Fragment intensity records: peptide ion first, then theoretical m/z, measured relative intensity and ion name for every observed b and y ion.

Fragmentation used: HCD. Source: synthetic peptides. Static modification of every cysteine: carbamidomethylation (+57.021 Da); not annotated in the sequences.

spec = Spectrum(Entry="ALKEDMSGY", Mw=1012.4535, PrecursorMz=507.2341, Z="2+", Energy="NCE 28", masses=[182.081,185.128,239.103,313.223,326.135,388.186,416.697,442.266,457.175,471.715,557.293,688.333,775.365,829.340,832.387,942.424], heights=[10000,1300,7202,200,1500,200,400,400,200,100,900,1300,1500,4299,1899,500], label=["y1","b2","y2","b3","y3","b7++","b8++","b4","y4","y8++","b5","b6","b7","y7","b8","y8"])

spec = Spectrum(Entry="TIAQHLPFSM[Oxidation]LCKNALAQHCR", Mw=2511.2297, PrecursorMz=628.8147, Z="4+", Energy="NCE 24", masses=[215.139,600.267,616.960,671.304,700.341,766.707,864.932,924.937], heights=[2500,1250,3750,2500,2500,10000,1250,2500], label=["b2","y4","y15+++","y5","y17+++","y19+++","b15++","y15++"])

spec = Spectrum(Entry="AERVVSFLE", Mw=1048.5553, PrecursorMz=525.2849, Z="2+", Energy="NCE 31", masses=[148.060,201.087,261.145,321.682,357.188,395.216,456.257,555.325,642.357,789.425,902.509], heights=[5200,100,2500,200,300,200,300,1300,1700,10000,3799], label=["y1","b2","y2","b6++","b3","b7++","b4","b5","b6","b7","b8"])

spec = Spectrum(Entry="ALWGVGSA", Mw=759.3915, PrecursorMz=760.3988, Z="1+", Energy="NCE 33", masses=[177.087,185.128,234.108,371.208,390.198,428.229,527.298,576.278,584.319], heights=[800,1500,2500,1100,900,10000,1000,1400,700], label=["y2","b2","y3","b3","y5","b4","b5","y6","b6"])

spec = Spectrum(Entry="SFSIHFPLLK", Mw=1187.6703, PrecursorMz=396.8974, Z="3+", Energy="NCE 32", masses=[147.113,235.108,235.670,260.197,322.140,373.281,377.734,434.276,435.224,470.334,477.792,551.326,572.283,617.402,719.351,754.461,867.545,929.488], heights=[6802,2100,500,4500,300,1200,9600,700,200,10000,1801,300,500,5400,600,3401,200,200], label=["y1","b2","y4++","y2","b3","y3","y6++","y7++","b4","y4","y8++","y9++","b5","y5","b6","y6","y7","b8"])